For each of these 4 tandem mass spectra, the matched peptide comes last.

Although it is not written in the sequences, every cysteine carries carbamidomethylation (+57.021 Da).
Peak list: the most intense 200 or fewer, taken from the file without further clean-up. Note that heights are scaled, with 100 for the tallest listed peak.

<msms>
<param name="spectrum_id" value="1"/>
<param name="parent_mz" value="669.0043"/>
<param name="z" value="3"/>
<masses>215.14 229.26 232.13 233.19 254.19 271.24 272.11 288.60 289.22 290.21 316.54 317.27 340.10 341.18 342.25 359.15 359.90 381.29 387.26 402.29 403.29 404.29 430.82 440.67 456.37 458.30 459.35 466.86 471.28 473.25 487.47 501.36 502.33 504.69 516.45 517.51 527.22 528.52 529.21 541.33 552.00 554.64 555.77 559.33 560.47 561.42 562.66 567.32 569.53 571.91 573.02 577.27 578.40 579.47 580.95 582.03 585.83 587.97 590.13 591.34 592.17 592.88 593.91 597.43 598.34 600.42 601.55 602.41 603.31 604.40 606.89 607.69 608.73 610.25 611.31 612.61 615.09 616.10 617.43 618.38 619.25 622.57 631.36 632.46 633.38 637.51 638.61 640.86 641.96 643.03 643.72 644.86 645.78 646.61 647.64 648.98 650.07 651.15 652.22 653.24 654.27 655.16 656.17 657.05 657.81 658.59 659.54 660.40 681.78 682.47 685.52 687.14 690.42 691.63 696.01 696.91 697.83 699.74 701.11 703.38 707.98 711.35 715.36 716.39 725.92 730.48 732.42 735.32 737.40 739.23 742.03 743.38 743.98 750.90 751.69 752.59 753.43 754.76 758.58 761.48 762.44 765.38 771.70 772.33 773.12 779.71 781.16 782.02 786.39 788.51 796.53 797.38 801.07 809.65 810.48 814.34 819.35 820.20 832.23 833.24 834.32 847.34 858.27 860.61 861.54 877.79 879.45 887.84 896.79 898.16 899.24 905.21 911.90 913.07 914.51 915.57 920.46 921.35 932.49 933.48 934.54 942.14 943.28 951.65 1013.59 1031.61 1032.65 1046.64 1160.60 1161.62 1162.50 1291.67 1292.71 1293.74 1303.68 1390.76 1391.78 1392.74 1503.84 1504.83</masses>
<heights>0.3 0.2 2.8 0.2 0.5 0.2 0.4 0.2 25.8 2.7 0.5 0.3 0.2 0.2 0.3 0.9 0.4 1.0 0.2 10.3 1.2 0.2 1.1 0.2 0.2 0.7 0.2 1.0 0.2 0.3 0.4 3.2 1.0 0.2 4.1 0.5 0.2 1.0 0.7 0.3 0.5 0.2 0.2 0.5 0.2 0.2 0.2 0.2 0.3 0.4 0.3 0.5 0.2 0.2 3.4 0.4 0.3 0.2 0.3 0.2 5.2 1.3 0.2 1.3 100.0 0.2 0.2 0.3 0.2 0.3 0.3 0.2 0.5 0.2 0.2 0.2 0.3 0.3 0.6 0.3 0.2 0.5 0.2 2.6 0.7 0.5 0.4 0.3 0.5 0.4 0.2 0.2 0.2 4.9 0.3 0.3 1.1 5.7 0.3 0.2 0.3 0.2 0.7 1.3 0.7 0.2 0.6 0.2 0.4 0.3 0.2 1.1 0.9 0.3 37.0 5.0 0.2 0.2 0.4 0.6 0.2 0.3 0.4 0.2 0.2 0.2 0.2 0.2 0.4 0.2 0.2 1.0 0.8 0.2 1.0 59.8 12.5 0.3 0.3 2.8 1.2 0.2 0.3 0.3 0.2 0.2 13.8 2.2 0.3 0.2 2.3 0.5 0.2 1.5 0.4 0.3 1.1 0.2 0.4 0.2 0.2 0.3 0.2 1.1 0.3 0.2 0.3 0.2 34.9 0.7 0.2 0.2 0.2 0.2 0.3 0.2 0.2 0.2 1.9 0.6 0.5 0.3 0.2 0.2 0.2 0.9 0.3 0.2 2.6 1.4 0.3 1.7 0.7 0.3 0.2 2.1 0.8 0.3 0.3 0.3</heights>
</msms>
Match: VTDAATMEIVEMVLGGRVN, probability 90%
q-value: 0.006
Species: Chlamydomonas reinhardtii
Fragment annotation:
| m/z | ion |
|---|---|
| 232.13 | y2 |
| 516.45 | b10(2+) |
| 580.95 | b11(2+) |
| 598.34 | y6-NH3 |
| 646.61 | b12(2+) |
| 696.01 | b13(2+) |
| 752.59 | b14(2+) |
| 781.16 | b15(2+) |
| 1160.60 | b11 |
| 1161.62 | b11 isotope |
| 1390.76 | b13 |
| 1391.78 | b13 isotope |

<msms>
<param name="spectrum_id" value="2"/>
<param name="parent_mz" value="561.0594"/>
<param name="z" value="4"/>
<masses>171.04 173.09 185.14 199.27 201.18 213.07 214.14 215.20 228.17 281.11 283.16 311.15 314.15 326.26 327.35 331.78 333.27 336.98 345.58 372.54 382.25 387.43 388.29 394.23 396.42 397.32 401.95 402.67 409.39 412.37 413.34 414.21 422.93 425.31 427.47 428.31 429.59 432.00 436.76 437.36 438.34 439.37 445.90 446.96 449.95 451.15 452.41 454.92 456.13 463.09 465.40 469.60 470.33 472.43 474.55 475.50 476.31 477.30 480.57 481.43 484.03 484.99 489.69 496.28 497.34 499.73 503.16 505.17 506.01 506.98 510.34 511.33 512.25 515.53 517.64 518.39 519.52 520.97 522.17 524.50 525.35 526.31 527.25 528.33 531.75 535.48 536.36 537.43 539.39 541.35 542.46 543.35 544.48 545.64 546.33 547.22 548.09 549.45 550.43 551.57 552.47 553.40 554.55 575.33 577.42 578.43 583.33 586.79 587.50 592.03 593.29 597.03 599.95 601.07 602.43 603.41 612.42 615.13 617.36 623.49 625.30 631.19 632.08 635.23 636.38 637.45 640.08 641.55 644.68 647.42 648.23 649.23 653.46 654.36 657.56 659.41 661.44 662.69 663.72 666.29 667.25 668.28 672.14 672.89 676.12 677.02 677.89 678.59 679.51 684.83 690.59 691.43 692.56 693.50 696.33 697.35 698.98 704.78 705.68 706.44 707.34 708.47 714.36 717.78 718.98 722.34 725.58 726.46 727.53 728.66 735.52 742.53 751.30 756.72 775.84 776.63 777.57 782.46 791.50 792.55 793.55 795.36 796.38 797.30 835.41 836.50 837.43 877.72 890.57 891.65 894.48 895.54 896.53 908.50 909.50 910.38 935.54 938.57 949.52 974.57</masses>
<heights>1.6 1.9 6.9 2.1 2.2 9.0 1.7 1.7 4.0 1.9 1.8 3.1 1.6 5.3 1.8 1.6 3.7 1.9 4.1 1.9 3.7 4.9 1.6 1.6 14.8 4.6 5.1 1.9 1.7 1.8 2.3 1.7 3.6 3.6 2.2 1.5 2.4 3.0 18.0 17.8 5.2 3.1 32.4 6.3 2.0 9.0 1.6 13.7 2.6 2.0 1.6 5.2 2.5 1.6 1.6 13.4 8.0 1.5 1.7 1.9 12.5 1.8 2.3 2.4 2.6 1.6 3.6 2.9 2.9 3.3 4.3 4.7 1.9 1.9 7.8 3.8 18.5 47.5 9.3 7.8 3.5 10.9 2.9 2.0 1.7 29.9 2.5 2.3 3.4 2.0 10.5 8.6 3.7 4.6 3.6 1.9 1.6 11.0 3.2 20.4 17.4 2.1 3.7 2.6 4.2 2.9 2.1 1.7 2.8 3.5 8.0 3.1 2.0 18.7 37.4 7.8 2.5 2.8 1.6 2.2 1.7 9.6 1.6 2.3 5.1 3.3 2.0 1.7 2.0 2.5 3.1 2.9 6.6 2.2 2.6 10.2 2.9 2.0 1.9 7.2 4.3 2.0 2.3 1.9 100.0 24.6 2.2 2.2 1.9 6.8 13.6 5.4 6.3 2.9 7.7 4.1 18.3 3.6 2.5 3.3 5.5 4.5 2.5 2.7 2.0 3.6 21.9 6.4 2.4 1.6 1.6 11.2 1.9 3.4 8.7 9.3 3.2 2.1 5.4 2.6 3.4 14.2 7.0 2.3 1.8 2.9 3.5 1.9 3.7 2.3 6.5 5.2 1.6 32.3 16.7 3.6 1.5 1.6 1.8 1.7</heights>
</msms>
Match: KHPITLTVFYPSSDGKPPGAK at M+1, probability 99%
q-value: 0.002
Species: Chlamydomonas reinhardtii
Fragment annotation:
| m/z | ion |
|---|---|
| 396.42 | b7(2+) |
| 445.90 | b8(2+) |
| 451.15 | y13(3+) or y5-H2O |
| 484.03 | y14(3+) |
| 519.52 | b9(2+) |
| 520.97 | y11(2+) |
| 549.45 | a5 or y16-H2O(3+) |
| 577.42 | b5 |
| 601.07 | b10(2+) |
| 602.43 | y12(2+) |
| 659.41 | y19(3+) |
| 676.12 | y13(2+) |
| 690.59 | b6 |
| 691.43 | b6 isotope |
| 698.98 | b20(3+) or y20-H2O(3+) |
| 725.58 | y14(2+) |
| 775.84 | y15(2+) |
| 791.50 | b7 |
| 792.55 | b7 isotope |
| 890.57 | b8 |
| 891.65 | b8 isotope |

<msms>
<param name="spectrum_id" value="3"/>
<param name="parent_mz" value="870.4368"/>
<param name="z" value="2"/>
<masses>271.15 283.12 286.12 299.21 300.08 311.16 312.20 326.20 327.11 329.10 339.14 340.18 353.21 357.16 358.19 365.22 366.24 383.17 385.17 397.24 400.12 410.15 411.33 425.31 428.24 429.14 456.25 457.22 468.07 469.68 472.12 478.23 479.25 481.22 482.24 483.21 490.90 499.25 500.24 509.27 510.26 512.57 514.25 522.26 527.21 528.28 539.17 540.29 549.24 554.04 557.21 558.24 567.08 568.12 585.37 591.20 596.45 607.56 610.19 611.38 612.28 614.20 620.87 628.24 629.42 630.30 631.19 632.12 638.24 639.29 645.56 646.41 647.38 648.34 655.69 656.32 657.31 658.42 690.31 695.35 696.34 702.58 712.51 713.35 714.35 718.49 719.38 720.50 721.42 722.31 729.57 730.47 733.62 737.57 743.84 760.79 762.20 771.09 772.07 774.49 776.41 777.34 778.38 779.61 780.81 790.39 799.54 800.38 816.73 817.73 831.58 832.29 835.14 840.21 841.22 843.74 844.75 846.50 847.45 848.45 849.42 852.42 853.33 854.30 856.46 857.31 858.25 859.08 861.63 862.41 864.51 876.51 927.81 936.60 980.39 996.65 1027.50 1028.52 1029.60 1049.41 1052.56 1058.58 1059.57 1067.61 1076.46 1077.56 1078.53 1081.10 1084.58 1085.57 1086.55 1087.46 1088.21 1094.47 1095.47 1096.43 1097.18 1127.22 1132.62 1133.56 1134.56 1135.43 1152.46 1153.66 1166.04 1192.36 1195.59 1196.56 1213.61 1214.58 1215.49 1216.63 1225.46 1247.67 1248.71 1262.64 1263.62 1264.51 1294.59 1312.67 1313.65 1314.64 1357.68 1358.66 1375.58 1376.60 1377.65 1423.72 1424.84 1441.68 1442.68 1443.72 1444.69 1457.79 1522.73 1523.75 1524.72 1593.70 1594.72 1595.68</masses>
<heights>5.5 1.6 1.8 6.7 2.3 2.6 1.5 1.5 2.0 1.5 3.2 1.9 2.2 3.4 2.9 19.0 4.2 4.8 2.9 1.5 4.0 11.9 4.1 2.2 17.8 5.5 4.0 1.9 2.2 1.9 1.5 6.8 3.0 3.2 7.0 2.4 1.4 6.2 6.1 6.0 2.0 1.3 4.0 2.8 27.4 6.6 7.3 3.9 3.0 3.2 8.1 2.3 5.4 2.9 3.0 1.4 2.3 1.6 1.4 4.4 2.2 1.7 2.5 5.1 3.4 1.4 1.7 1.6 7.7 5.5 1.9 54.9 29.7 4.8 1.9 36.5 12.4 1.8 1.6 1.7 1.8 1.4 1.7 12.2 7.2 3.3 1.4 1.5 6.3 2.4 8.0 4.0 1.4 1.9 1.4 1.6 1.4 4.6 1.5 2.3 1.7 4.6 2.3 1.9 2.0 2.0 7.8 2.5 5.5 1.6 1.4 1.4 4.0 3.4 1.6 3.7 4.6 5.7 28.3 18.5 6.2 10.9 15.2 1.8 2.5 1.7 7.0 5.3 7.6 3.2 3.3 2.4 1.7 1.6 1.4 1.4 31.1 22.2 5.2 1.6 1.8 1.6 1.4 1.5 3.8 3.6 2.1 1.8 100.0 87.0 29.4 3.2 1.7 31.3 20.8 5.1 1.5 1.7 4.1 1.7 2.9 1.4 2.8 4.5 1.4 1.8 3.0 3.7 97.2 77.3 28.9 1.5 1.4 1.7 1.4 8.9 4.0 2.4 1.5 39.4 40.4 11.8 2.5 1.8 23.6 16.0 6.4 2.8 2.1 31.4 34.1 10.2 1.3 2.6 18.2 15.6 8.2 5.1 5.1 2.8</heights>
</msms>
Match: AAGVEVEGYW[Dioxidation]PALFAK, probability 90%
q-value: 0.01
Species: Chlamydomonas reinhardtii
Fragment annotation:
| m/z | ion |
|---|---|
| 271.15 | a4 |
| 299.21 | b4 |
| 365.22 | y3 |
| 366.24 | y3 isotope |
| 410.15 | b5-H2O |
| 411.33 | b5-H2O isotope |
| 428.24 | b5 |
| 429.14 | b5 isotope |
| 478.23 | y4 |
| 479.25 | y4 isotope |
| 499.25 | a6 |
| 509.27 | b6-H2O |
| 510.26 | b6-H2O isotope |
| 527.21 | b6 |
| 528.28 | b6 isotope |
| 549.24 | y5 |
| 638.24 | b7-H2O |
| 646.41 | y6 |
| 647.38 | y6 isotope |
| 656.32 | b7 |
| 657.31 | b7 isotope |
| 713.35 | b8 |
| 714.35 | b8 isotope |
| 846.50 | y7-H2O |
| 847.45 | y7-NH3 |
| 848.45 | y7-NH3 isotope |
| 864.51 | y7 |
| 876.51 | b9 |
| 1027.50 | y8 |
| 1028.52 | y8 isotope |
| 1076.46 | b10-H2O |
| 1084.58 | y9 |
| 1085.57 | y9 isotope |
| 1094.47 | b10 |
| 1095.47 | b10 isotope |
| 1195.59 | y10-H2O |
| 1196.56 | y10-NH3 |
| 1213.61 | y10 |
| 1214.58 | y10 isotope |
| 1262.64 | b12 |
| 1263.62 | b12 isotope |
| 1312.67 | y11 |
| 1313.65 | y11 isotope |
| 1357.68 | b13-H2O |
| 1358.66 | b13-H2O isotope |
| 1375.58 | b13 |
| 1376.60 | b13 isotope |
| 1423.72 | y12-H2O |
| 1424.84 | y12-H2O isotope |
| 1441.68 | y12 |
| 1442.68 | y12 isotope |
| 1522.73 | b14 |
| 1593.70 | b15 |
| 1594.72 | b15 isotope |

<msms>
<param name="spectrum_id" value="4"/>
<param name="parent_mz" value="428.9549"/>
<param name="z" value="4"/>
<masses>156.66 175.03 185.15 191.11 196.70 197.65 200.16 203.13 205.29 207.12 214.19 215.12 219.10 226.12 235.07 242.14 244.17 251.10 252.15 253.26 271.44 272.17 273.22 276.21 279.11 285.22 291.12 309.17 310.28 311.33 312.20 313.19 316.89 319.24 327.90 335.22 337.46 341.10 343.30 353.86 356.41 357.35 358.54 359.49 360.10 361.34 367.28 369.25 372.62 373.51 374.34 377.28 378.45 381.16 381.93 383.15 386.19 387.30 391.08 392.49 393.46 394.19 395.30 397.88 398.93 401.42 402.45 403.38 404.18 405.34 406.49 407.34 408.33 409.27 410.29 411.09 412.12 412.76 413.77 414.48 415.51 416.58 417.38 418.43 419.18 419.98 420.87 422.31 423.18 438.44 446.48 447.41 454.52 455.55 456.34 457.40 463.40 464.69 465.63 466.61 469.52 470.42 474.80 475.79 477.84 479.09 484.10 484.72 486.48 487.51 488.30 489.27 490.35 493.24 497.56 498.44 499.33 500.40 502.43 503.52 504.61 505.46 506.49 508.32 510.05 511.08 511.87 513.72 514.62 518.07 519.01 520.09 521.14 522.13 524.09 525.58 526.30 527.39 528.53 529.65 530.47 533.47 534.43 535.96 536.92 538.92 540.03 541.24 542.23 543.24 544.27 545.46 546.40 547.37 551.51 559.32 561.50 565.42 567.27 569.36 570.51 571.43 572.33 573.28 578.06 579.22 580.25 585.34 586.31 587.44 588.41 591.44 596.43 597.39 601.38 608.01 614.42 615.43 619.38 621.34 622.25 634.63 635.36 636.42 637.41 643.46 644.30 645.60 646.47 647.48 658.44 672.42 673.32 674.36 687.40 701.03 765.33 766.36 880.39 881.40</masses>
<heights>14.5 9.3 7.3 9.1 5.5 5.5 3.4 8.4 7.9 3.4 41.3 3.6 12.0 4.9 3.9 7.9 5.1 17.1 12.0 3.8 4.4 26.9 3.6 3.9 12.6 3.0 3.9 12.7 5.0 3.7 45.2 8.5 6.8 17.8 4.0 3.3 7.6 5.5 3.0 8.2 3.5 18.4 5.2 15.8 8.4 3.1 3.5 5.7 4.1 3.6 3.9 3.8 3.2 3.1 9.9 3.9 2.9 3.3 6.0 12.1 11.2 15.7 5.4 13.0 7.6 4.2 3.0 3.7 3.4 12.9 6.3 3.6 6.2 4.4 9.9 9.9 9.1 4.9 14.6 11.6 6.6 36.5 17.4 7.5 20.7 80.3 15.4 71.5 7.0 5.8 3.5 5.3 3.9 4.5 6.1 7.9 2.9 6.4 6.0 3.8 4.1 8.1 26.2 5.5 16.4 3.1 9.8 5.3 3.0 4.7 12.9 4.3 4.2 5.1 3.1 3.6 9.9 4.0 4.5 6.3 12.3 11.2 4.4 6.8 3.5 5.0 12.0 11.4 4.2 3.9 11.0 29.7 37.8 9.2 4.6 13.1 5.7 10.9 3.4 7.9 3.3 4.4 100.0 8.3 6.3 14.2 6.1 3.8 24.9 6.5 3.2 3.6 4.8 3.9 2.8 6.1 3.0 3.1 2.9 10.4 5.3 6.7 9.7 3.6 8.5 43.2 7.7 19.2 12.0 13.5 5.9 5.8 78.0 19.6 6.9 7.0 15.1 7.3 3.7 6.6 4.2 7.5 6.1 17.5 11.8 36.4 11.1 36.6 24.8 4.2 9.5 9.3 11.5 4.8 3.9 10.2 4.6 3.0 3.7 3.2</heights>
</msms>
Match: HNGLVDKFQMDDHR at M+1, probability 99%
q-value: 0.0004
Species: Chlamydomonas reinhardtii
Fragment annotation:
| m/z | ion |
|---|---|
| 175.03 | y1 |
| 214.19 | y3(2+) |
| 309.17 | b3 |
| 312.20 | y2 |
| 422.31 | b4 |
| 423.18 | b4 isotope |
| 474.80 | y7(2+) |
| 521.14 | b5 |
| 522.13 | b5 isotope |
| 538.92 | y8(2+) |
| 542.23 | y4 |
| 543.24 | y4 isotope |
| 596.43 | y9(2+) |
| 636.42 | b6 |
| 643.46 | b11(2+) |
| 645.60 | y10(2+) |
| 673.32 | y5 |
| 674.36 | y5 isotope |
| 701.03 | b12(2+) |

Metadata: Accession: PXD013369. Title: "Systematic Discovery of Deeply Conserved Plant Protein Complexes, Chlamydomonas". Taxonomy: Chlamydomonas reinhardtii. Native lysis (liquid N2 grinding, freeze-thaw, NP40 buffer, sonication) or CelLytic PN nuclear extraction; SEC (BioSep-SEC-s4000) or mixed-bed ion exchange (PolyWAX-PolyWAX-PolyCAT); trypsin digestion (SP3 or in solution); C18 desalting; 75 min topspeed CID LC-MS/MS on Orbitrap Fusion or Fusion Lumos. For digestion, trypsin was used. Low-resolution MS/MS; allow 0.5 m/z on fragment masses.